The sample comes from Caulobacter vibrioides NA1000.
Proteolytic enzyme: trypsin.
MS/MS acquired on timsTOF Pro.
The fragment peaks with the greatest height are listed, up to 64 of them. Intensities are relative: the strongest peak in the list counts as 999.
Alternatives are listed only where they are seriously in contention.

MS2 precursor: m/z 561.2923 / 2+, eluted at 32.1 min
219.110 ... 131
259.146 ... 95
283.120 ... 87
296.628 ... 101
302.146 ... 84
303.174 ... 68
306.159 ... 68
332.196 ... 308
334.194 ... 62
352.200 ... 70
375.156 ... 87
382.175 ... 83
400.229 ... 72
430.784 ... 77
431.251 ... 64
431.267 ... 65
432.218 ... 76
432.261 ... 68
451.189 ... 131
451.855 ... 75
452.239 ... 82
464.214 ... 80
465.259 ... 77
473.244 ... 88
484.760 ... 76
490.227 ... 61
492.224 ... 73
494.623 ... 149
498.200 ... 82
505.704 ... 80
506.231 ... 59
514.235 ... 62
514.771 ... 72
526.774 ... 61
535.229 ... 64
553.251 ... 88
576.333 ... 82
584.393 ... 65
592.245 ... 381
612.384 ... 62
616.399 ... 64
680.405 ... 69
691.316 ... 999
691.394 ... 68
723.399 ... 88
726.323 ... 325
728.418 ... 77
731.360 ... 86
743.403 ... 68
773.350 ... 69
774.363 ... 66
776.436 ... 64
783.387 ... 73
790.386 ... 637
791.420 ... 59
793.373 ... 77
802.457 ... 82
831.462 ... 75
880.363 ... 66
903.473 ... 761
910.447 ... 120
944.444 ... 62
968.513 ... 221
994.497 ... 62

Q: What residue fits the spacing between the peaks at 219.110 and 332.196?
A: Gap: 113.086 | Match: leucine or isoleucine (L/I) | Residue mass: 113.084

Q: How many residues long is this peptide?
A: The peptide is 9 residues long.

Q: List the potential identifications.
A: {"AFLVVC[Carbamidomethyl]EQR": 0.99}

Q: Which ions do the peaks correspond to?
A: 303.174: y2 +QR, 432.218: y3 +E, 592.245: y4 +C[Carbamidomethyl], 296.628: y4^2, 691.316: y5 +V, 790.386: y6 +V, 903.473: y7 +L, 452.239: y7^2, 219.110: b2 +AF, 332.196: b3 +L, 431.267: b4 +V, 773.350: y6-17

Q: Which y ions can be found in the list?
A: y2, y3, y4, y5, y6 and y7.